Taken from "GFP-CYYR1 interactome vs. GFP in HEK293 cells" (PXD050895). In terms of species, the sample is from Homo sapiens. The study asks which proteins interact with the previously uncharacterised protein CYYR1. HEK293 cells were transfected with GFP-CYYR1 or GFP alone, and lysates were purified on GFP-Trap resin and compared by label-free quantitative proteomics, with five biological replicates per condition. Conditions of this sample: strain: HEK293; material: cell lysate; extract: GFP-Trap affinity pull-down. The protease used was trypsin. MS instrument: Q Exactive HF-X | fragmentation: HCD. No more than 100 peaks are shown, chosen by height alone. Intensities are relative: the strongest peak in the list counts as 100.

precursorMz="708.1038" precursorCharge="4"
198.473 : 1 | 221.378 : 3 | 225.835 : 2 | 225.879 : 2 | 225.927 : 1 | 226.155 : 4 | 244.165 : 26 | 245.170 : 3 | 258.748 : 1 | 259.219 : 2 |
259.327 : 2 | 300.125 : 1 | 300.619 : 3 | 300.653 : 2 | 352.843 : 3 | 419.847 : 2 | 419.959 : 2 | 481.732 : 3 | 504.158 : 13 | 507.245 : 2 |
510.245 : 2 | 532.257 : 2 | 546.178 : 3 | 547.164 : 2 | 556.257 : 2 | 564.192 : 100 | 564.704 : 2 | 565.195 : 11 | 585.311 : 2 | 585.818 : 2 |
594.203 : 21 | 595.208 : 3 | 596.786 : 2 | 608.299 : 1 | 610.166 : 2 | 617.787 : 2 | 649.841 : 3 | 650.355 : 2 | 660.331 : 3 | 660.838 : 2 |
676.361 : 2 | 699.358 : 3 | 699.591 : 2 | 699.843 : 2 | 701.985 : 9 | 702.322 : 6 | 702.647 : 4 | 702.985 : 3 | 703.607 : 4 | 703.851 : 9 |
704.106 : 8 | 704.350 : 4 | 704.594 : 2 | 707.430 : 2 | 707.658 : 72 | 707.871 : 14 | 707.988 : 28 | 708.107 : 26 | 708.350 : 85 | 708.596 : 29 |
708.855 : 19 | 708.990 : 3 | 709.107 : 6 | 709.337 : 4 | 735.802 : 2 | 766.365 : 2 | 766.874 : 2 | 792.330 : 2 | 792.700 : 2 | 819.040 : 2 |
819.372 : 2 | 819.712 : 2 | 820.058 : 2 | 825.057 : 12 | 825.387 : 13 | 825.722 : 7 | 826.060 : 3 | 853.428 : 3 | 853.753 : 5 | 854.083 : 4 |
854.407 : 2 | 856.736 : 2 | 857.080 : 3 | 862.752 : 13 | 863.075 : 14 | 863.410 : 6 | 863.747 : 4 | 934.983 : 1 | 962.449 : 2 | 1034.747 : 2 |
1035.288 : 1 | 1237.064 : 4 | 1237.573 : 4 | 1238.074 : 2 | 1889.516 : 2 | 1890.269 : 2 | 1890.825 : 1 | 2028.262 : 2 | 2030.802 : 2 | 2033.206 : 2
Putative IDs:
  RSVSHGSNHTQKPDEQRSEPSAGIPK (confidence 90%)
Calculated mass: 2828.3914 Da | Precursor mass error: -1.9 ppm | Backbone bonds with an ion: 7 of 25 | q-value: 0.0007 | Taxon: Homo sapiens | Neutral mass: 2828.386 Da | Residues the ladder does not order: R1-H9, Q11-K12, P13-D14, Q16-G23, P25-K26
Peak annotations:
244.165	y2
585.311	y11(2+)
649.841	y12(2+)
962.449	b9
481.732	b9(2+)
532.257	b10(2+)
660.331	b12(2+)
766.365	b14(2+)
1237.064	b23(2+)
825.057	b23(3+)
862.752	b24(3+)
226.155	y2-H2O
699.843	b13-H2O(2+)
703.607	prec-H2O(4+)
703.851	prec-NH3(4+)
708.107	prec(4+)
245.170	y2 M+1
585.818	y11(2+) M+1
660.838	b12(2+) M+1
704.106	prec-NH3(4+) M+1
825.387	b23(3+) M+1
825.722	b23(3+) M+2
826.060	b23(3+) M+3
1237.573	b23(2+) M+1
1238.074	b23(2+) M+2